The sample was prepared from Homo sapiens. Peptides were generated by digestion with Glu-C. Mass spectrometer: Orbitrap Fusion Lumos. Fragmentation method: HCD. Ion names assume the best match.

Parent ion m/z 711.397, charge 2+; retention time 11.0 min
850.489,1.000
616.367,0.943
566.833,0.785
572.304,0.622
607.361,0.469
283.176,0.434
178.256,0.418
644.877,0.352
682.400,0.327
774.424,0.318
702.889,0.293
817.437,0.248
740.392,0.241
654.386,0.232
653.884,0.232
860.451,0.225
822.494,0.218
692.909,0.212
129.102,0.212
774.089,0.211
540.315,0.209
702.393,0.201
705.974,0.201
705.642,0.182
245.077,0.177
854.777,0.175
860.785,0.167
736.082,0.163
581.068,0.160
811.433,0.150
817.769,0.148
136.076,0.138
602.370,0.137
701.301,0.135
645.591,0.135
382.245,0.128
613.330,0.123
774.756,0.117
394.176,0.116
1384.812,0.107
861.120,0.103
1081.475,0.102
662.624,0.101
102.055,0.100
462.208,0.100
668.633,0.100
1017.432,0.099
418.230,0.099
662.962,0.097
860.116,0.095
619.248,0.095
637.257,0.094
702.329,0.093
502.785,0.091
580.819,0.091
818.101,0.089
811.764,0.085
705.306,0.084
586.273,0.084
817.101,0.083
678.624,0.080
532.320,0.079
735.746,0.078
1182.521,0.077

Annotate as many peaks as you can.
418.230 (y4) | 572.304 (y6 +PG) | 740.392 (y8 +PA) | 811.433 (y9 +A) | 682.400 (b7) | 850.489 (b9 +PA) | 502.785 (b11²⁺ +PG) | 566.833 (b12²⁺ +K) | 616.367 (b13²⁺ +V) | 644.877 (b14²⁺ +G) | 607.361 (b13-H2O²⁺) | 822.494 (a9) | 702.393 (p-H2O²⁺) | 702.889 (p-NH3²⁺) | 283.176 (int(PGK)) | 382.245 (int(PGKV))

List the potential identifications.
SPARKAAPAPGKVGD
Match confidence: confident, 99%

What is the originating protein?
Treacle protein (TCOF1, Q13428), residues 233 to 247.

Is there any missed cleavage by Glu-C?
No site was missed.

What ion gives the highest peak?
The ion observed at m/z 850.489 is b9. It represents the first 9 residues (SPARKAAPA), charge 1+.

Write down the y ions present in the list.
y4, y6, y8 and y9.